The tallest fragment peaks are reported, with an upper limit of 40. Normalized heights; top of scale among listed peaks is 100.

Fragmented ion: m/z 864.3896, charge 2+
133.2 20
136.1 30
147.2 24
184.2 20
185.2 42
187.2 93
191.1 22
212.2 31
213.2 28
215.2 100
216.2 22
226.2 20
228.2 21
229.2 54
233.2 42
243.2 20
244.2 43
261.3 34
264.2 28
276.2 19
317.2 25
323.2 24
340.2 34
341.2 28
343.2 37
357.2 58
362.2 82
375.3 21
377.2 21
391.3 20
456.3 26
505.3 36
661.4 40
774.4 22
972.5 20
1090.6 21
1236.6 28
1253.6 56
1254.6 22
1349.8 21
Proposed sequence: DVFIYNRPNEESMN
P(correct): 85%
Molecular formula: C74H110N20O26S
Calculated monoisotopic mass: 1726.7621 Da
Precursor neutral mass: 1726.765 Da
Peptide ends: one end was not made by the enzyme
Residues the ladder does not order: D1-V2, N6-S12
Assigned peaks:
ion	m/z
y1 +N	133.2
y2 +M	264.2
y9	1090.6
y10 +Y	1253.6
b2 +DV	215.2
b3 +F	362.2
y10-NH3	1236.6
a2	187.2
a11 or y11-NH3	1349.8
imm. Y	136.1
y10+i	1254.6

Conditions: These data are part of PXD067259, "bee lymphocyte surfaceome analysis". The sample material stems from Apis mellifera. Cleavage enzyme: trypsin. The peptide ions were fragmented by HCD; the mass spectrometer was Orbitrap Exploris 240. Fragment m/z values are accurate only to about 0.5.